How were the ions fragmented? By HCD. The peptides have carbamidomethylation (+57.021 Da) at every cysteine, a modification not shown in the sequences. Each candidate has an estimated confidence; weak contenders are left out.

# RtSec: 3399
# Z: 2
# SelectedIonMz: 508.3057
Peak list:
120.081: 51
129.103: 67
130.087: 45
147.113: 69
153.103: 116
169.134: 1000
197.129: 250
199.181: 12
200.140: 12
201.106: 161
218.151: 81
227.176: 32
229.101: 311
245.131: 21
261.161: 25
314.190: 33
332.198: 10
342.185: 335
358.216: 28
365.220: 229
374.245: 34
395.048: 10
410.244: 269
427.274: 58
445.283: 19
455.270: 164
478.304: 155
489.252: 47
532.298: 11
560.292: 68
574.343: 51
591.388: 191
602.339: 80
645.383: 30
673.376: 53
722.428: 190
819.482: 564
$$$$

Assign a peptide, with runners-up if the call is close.
* PVPMIIFAK [99%]

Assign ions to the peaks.
a2 at 169.134, y7 at 819.482, internal-PMI at 342.185, internal-PM at 229.101, y7^2+ at 410.244, b2 at 197.129, y3 at 365.220, y5 at 591.388, y6 at 722.428, internal-PMII at 455.270, internal-PM-28 at 201.106, y4 at 478.304, y2 at 218.151, internal-PMIIF at 602.339, y1 at 147.113, y1-18 at 129.103, internal-PMIIFA at 673.376, Imm-F at 120.081, y1-17 at 130.087, internal-IIF at 374.245, internal-II at 227.176, internal-MII at 358.216, internal-IF at 261.161, internal-MI at 245.131, internal-IIFA at 445.283, y2-18 at 200.140, internal-II-28 at 199.181, internal-IFA at 332.198